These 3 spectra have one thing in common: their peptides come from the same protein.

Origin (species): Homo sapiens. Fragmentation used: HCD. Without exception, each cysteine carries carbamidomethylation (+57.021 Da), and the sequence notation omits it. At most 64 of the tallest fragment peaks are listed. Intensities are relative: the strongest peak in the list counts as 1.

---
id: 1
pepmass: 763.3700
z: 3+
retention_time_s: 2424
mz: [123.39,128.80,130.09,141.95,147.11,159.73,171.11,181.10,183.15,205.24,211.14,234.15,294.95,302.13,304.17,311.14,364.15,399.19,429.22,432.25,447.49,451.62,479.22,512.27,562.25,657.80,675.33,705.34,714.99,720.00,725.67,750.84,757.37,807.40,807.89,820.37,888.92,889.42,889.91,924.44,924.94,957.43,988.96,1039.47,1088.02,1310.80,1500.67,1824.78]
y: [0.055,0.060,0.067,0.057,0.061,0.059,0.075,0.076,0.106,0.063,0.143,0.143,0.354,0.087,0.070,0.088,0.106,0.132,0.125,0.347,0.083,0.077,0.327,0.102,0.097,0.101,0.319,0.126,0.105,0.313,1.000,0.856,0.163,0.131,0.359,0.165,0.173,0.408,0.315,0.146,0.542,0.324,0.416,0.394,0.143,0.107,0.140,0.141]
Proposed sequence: LPTEAYISVEEVHDDGTPTSK
Confidence in the match: 0.99
Matched peaks:
y1-NH3 130.09
y1 147.11
a2 183.15
b2 211.14
y2 234.15
int. TEA 302.13
int. EAY 364.15
int. PTEA 399.19
y4 432.25
y9 2+ 479.22
b5 512.27
int. PTEAY 562.25
y12 2+ 657.80
b6 675.33
y7 705.34
y20 3+ 725.67
y14 2+ 750.84
prec-H2O 3+ 757.37
y15 2+ 807.40
y8 820.37
y16 2+ 888.92
y17 2+ 924.44
y9 957.43
y18 2+ 988.96
y19 2+ 1039.47
y20 2+ 1088.02
y14 1500.67

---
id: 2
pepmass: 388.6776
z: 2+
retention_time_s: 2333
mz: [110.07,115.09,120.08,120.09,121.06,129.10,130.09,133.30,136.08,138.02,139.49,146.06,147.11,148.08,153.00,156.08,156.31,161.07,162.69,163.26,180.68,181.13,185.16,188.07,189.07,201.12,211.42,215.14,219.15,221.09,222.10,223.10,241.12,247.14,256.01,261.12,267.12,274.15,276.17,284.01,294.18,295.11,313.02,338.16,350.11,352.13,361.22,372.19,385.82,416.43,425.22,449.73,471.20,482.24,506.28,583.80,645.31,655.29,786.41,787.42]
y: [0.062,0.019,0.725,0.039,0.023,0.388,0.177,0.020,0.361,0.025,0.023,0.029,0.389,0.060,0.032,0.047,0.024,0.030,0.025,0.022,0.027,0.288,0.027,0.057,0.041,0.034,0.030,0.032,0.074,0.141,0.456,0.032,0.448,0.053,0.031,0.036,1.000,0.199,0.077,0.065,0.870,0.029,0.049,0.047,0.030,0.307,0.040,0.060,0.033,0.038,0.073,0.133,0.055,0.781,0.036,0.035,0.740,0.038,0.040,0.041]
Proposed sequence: MYGMFK
Confidence in the match: 0.98
Matched peaks:
imm F 120.08
y1-H2O 129.10
y1-NH3 130.09
imm Y 136.08
y1 147.11
int. GM-CO 161.07
int. GM 189.07
int. YG 221.09
a2 267.12
y2-H2O 276.17
y2 294.18
b2 295.11
b3 352.13
y3 425.22
y4 482.24
y5 645.31

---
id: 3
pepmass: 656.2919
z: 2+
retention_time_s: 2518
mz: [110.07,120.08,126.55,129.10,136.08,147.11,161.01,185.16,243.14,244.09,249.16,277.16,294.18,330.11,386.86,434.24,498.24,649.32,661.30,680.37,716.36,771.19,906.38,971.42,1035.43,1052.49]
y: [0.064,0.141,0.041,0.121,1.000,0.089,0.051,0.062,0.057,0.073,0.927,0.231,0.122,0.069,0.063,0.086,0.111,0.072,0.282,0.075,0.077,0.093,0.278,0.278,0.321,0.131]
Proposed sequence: YLENMYGM[Oxidation]FK
Confidence in the match: 0.99
Matched peaks:
imm F 120.08
y1-H2O 129.10
imm Y 136.08
y1 147.11
int. LE 243.14
int. EN 244.09
a2 249.16
b2 277.16
y2 294.18
y4 498.24
y5 661.30
y7 906.38
y8 1035.43

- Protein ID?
  26S proteasome non-ATPase regulatory subunit 7 (PSMD7, P51665).

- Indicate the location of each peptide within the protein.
  YLENMYGMFK (74-83), MYGMFK (78-83), LPTEAYISVEEVHDDGTPTSK (133-153).

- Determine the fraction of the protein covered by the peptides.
  The covered part amounts to 31 of 324 residues (10%).